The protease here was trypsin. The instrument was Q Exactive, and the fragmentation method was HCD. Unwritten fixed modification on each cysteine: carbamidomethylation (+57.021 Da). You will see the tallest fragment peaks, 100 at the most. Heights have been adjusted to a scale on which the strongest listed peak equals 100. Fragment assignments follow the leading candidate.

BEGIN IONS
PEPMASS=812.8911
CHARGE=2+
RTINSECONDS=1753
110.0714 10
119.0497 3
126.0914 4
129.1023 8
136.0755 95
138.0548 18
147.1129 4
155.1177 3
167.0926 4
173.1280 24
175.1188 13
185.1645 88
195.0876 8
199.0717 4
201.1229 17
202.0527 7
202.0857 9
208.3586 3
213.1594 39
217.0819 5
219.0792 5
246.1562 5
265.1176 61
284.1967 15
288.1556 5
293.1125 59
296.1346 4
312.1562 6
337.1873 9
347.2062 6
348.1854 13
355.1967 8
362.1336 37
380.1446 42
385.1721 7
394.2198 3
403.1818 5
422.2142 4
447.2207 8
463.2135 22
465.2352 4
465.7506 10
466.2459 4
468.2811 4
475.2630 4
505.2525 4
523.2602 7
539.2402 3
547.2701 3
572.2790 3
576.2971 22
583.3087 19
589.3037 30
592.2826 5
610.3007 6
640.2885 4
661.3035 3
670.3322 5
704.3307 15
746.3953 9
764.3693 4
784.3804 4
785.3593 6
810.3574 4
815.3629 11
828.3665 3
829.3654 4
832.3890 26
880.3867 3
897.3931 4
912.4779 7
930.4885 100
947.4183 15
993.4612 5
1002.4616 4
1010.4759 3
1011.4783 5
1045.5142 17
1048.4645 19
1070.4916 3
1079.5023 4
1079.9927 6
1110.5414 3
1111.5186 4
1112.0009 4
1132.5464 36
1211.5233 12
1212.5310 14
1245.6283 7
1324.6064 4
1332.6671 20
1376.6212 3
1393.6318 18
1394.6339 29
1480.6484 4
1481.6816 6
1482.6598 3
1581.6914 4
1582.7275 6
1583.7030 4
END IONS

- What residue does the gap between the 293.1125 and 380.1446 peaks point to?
  A residue mass of 87.0320, that of serine (S), matches the observed gap of 87.0321.

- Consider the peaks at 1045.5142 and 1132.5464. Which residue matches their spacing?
  The observed gap, 87.0322, agrees with the residue mass of serine (S), 87.0320.

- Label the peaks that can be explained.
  [(126.0914, "Imm-K(ac)-NH3"), (129.1023, "y1-H2O"), (136.0755, "Imm-Y"), (147.1129, "y1"), (173.1280, "int SL-CO"), (199.0717, "int ES-H2O"), (201.1229, "int SL"), (217.0819, "int ES"), (265.1176, "a2"), (284.1967, "int K(+42.01)L"), (288.1556, "int SLS"), (293.1125, "b2"), (337.1873, "int PSK(+42.01)-H2O"), (348.1854, "y3"), (355.1967, "int PSK(+42.01)"), (362.1336, "b3-H2O"), (380.1446, "b3"), (403.1818, "int SLSD"), (463.2135, "y4"), (465.7506, "y8^2+"), (468.2811, "int PSK(+42.01)L"), (523.2602, "y9^2+"), (576.2971, "y5"), (583.3087, "int PSK(+42.01)LD"), (746.3953, "y6"), (912.4779, "y8-H2O"), (930.4885, "y8"), (1045.5142, "y9"), (1132.5464, "y10"), (1245.6283, "y11"), (1332.6671, "y12")]

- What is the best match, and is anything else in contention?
  YESLSDPSK(+42.01)LDSNK, 0.90